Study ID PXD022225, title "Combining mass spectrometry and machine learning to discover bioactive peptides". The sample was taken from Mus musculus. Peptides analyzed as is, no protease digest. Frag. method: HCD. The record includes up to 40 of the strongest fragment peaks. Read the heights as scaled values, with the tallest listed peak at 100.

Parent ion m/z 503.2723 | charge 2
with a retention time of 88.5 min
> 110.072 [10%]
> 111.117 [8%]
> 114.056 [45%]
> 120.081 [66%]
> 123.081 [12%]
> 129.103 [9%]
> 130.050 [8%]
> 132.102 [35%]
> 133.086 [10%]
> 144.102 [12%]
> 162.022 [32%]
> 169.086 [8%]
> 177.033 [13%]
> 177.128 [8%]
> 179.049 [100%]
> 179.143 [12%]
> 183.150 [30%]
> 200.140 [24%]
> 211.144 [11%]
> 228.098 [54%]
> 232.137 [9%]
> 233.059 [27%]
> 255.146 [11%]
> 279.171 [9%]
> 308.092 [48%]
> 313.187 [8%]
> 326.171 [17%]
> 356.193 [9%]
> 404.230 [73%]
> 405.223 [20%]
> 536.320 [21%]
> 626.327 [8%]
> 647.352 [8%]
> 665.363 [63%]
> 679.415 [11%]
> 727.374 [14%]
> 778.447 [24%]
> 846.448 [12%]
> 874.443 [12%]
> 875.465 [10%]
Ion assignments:
- 132.102: y1
- 279.171: y2
- 536.320: y4
- 665.363: y5
- 778.447: y6
- 114.056: b1
- 228.098: b2
- 626.327: b5
- 727.374: b6
- 874.443: b7
- 647.352: y5-H2O
- 875.465: y7-NH3
- 313.187: a3
- 846.448: a7
- 405.223: internal RTF
- 120.081: imm(F)
Possible sequences:
#1 [Acetyl]-ANLERTFI, 99%
Calculated mass: 1004.5291 Da
Bonds covered: 7 of 7
Observed mass: 1004.530 Da